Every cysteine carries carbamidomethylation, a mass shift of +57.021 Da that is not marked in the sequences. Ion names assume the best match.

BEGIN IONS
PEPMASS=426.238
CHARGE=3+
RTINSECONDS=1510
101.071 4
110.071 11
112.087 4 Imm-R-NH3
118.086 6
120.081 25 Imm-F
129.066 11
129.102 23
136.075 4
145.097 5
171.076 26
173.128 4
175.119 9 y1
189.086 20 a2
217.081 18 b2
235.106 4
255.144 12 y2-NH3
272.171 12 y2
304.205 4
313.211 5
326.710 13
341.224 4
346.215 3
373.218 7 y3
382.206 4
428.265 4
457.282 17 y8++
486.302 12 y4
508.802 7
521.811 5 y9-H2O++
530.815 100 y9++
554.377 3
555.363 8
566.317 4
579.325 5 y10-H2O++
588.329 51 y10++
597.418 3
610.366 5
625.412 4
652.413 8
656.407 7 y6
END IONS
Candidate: TDFTRGILTPR
ID confidence: 0.99
Mods: none | Formula: C56H93N17O17 | Monoisotopic mass: 1275.6935 Da | Bond coverage: 8 of 10 | Precursor neutral mass: 1275.692 Da

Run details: The sample is from Homo sapiens. Fragmentation technique: HCD.